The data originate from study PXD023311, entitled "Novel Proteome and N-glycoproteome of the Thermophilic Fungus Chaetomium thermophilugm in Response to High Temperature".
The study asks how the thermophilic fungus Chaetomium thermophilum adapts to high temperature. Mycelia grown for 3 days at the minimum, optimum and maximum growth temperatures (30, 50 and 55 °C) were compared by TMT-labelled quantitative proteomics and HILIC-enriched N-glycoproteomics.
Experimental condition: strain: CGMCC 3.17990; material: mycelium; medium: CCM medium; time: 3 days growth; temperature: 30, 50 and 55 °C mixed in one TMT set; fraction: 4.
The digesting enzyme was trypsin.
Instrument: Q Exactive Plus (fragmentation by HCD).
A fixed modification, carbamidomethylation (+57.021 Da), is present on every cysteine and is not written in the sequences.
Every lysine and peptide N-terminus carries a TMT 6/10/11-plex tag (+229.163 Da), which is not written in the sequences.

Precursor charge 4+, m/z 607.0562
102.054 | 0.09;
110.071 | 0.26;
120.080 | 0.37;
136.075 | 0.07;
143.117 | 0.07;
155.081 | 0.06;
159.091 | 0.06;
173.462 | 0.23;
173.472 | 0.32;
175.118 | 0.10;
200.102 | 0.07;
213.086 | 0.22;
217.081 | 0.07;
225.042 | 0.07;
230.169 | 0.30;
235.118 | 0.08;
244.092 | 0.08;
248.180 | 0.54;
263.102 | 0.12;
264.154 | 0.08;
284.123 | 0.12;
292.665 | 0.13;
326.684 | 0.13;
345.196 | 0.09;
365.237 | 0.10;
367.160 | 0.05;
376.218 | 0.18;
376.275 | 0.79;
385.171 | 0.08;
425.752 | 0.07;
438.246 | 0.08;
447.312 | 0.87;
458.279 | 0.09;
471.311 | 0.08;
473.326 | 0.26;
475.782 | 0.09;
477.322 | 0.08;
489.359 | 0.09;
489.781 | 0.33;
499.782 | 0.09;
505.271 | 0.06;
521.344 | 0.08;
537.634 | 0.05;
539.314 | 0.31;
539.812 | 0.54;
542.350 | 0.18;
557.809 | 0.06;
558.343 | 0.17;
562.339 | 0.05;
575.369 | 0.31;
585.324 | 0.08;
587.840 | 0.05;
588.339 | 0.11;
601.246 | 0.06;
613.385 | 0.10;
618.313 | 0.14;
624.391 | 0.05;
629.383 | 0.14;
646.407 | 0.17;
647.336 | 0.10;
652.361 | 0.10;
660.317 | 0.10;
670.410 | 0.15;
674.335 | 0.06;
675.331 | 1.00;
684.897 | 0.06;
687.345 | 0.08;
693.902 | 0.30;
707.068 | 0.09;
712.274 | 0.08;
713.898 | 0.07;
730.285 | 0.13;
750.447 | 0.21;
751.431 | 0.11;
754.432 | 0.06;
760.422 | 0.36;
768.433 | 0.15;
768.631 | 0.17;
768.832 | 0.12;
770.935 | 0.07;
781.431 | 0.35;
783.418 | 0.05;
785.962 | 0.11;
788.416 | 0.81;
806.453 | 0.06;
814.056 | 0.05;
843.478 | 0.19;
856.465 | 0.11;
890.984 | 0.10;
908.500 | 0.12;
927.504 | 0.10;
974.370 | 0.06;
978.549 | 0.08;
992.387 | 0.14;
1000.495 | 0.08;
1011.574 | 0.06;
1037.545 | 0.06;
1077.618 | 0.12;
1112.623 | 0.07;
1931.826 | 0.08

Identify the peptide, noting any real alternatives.
DLCGLPDATSEEFDAQAK (99%)

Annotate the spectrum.
102.054 (Imm-E), 120.080 (Imm-F), 230.169 (cleaved tag), 284.123 (int(PDA)), 345.196 (b1), 376.275 (y1), 385.171 (int(PDAT)), 447.312 (y2), 458.279 (b2), 558.343 (y3-NH3), 575.369 (y3), 601.246 (int(PDATSE)), 618.313 (b3), 629.383 (y4-NH3), 646.407 (y4), 647.336 (a4), 675.331 (b4), 760.422 (a5), 788.416 (b5), 908.500 (y6), 1000.495 (b7), 1037.545 (y7)

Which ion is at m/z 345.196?
m/z 345.196 corresponds to b1, i.e. the first residue (D), charge 1+.

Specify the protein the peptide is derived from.
CTP synthase (CTHT_0000390, G0RXU2, Chaetomium thermophilum), residues 416 to 433.